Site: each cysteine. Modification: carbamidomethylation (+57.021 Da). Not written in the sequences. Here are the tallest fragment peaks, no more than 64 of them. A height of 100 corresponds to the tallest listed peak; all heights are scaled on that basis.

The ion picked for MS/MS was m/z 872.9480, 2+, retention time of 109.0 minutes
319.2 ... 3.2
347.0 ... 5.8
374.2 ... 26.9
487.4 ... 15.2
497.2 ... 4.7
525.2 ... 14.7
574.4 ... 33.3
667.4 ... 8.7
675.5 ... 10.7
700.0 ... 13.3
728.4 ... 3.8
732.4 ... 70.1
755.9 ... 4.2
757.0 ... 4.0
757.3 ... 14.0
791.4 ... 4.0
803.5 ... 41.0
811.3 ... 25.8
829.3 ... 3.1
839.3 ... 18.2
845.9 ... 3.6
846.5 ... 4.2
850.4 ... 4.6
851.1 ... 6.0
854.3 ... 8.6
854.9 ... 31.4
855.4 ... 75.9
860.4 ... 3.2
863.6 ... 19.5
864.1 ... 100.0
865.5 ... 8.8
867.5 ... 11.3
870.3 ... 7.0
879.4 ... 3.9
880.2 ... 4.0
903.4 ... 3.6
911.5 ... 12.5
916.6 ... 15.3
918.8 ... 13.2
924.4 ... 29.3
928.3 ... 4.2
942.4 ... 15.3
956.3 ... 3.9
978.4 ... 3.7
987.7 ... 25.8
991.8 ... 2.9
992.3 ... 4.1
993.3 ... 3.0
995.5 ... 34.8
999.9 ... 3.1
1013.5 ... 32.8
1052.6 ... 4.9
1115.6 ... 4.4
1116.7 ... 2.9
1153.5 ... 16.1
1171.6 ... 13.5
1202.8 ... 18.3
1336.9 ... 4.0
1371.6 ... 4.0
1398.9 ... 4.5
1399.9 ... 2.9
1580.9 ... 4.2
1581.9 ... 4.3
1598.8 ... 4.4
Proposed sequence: EGCPVSQALAGTSINLK
Conf.: high, 99%
Mass error: -0.6 ppm
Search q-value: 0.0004
Source protein: Peroxiredoxin, OsmC subfamily (dsmv_1643, S7TZK9)
Organism: Desulfococcus multivorans
Identified fragments: 319.2 a3, 347.0 b3, 374.2 y3, 487.4 y4, 525.2 b5-H2O, 574.4 y5, 675.5 y6, 700.0 y14++, 732.4 y7, 803.5 y8, 811.3 b8-H2O, 829.3 b8, 864.1 precursor-H2O++, 916.6 y9, 924.4 b9-H2O, 942.4 b9, 987.7 y10, 995.5 b10-H2O, 1013.5 b10, 1052.6 b11-H2O, 1115.6 y11, 1116.7 y11 isotope, 1153.5 b12-H2O, 1171.6 b12, 1202.8 y12, 1371.6 b14, 1398.9 y14, 1399.9 y14 isotope, 1580.9 b16-H2O, 1598.8 b16

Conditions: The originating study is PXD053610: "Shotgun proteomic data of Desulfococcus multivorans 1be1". The sample derives from Desulfococcus multivorans DSM 2059. Recorded for this sample: strain: 1be1 (DSM 2059); material: cells; extract: whole-cell lysate, tryptic digest (soluble proteins, shotgun). The peptides come from proteins digested with trypsin. Data were collected on Bruker Daltonics amaZon series. Fragment m/z values are accurate only to about 0.5.